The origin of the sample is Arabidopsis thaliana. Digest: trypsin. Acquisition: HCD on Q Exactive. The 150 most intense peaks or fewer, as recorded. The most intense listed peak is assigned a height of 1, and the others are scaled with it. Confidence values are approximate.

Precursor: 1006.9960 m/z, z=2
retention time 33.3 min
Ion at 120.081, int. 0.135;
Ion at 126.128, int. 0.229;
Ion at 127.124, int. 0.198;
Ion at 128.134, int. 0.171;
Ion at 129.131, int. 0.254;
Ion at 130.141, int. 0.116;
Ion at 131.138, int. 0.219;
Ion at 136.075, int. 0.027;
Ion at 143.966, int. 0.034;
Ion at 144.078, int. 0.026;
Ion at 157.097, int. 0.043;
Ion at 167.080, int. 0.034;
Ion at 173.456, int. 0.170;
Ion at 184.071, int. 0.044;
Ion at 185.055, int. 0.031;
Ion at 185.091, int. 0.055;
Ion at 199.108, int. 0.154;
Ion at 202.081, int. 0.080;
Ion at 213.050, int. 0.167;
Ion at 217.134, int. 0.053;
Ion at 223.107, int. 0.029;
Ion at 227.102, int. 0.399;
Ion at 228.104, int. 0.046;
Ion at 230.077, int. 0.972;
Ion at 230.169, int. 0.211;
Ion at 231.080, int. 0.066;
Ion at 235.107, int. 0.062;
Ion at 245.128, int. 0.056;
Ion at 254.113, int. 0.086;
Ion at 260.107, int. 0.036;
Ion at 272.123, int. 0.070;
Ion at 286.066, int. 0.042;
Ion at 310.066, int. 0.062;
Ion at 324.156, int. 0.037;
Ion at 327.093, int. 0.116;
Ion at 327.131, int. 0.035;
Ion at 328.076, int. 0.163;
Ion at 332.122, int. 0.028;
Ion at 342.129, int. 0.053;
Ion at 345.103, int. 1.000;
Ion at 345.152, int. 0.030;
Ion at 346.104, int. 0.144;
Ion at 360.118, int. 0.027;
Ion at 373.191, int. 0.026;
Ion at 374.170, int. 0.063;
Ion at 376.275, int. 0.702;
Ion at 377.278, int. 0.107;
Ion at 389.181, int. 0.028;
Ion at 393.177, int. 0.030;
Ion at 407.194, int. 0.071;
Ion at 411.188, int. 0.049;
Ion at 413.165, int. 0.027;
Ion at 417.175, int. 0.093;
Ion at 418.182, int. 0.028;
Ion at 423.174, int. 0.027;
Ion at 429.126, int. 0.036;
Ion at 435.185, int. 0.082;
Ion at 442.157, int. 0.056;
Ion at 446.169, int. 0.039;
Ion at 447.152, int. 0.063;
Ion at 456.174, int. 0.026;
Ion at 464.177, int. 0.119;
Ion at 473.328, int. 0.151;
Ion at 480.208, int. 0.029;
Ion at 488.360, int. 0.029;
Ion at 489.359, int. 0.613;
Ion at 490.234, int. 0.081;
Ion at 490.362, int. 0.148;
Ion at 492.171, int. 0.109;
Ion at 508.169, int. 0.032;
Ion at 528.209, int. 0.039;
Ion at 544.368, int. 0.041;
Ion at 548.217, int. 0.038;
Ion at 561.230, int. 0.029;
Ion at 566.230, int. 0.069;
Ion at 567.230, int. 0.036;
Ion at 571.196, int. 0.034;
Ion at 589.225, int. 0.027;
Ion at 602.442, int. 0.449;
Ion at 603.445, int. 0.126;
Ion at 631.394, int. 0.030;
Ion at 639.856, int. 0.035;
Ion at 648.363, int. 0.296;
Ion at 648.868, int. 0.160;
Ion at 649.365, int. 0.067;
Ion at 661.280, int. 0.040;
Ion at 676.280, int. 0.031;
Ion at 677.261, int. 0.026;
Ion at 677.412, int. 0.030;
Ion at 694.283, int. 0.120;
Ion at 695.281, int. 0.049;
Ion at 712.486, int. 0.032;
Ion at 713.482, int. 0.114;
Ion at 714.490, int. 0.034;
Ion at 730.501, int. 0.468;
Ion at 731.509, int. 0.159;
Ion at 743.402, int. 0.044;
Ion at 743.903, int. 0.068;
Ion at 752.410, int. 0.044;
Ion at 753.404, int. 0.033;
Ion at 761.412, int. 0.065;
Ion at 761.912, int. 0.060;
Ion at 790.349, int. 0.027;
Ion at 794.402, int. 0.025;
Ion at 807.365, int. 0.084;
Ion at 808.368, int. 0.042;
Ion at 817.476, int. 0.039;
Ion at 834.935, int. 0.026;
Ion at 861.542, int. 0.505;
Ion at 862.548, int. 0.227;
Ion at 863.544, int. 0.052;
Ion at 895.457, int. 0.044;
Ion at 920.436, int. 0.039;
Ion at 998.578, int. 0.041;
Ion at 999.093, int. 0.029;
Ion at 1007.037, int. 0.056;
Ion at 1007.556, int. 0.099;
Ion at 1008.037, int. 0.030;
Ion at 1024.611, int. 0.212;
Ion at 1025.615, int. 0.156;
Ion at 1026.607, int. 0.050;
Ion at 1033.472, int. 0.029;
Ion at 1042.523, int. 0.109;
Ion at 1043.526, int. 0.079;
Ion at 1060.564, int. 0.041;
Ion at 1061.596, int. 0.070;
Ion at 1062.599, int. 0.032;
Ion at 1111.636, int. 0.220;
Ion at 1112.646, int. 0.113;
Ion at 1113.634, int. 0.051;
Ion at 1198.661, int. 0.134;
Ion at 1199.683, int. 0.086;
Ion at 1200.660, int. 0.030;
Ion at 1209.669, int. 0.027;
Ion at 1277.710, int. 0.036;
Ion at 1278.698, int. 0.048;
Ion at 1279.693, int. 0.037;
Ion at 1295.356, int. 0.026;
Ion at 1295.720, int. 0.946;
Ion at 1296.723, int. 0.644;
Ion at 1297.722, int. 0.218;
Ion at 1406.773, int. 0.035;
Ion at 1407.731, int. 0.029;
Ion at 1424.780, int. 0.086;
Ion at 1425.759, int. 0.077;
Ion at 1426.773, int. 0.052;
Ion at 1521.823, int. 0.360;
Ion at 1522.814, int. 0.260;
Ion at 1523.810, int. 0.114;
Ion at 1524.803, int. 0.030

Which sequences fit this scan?
NDDFPEPSSYMQLLK(tmt)
Conf.: 0.99
Not ruled out: none

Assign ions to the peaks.
m/z 376.275: y1
m/z 489.359: y2
m/z 602.442: y3
m/z 730.501: y4
m/z 861.542: y5
m/z 1024.611: y6
m/z 1111.636: y7
m/z 1198.661: y8
m/z 1295.720: y9
m/z 648.363: y9(2+)
m/z 1521.823: y11
m/z 761.412: y11(2+)
m/z 230.077: b2
m/z 345.103: b3
m/z 492.171: b4
m/z 589.225: b5
m/z 712.486: y4-18
m/z 1277.710: y9-18
m/z 1278.698: y9-17
m/z 639.856: y9-17(2+)
m/z 1407.731: y10-17
m/z 752.410: y11-18(2+)
m/z 213.050: b2-17
m/z 327.093: b3-18
m/z 328.076: b3-17
m/z 202.081: a2
m/z 464.177: a4
m/z 561.230: a5
m/z 157.097: internal PS-28
m/z 167.080: internal PS-18
m/z 185.091: internal PS
m/z 199.108: internal PE-28
m/z 217.134: internal FP-28
m/z 227.102: internal PE
m/z 245.128: internal FP
m/z 254.113: internal PSS-18
m/z 260.107: internal MQ
m/z 272.123: internal PSS
m/z 324.156: internal PEP
m/z 373.191: internal MQL
m/z 374.170: internal FPE
m/z 411.188: internal PEPS
m/z 435.185: internal PSSY
m/z 566.230: internal PSSYM
m/z 661.280: internal PEPSSY
m/z 694.283: internal PSSYMQ
m/z 120.081: immonium F
m/z 136.075: immonium Y
m/z 230.169: intact tag
m/z 126.128: tag reporter
m/z 127.124: tag reporter
m/z 128.134: tag reporter
m/z 129.131: tag reporter
m/z 130.141: tag reporter
m/z 131.138: tag reporter
m/z 228.104: internal PE isotope
m/z 231.080: b2 isotope
m/z 346.104: b3 isotope
m/z 377.278: y1 isotope
m/z 490.362: y2 isotope
m/z 567.230: internal PSSYM isotope
m/z 603.445: y3 isotope
m/z 648.868: y9(2+) isotope
m/z 649.365: y9(2+) 2nd isotope
m/z 695.281: internal PSSYMQ isotope
m/z 731.509: y4 isotope
m/z 761.912: y11(2+) isotope
m/z 862.548: y5 isotope
m/z 863.544: y5 2nd isotope
m/z 1025.615: y6 isotope
m/z 1112.646: y7 isotope
m/z 1279.693: y9-17 isotope
m/z 1296.723: y9 isotope
m/z 1297.722: y9 2nd isotope
m/z 1522.814: y11 isotope
m/z 1523.810: y11 2nd isotope
m/z 1524.803: y11 3rd isotope

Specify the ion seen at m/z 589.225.
The signal at m/z 589.225 is annotated b5: the first 5 residues (NDDFP), charge 1+.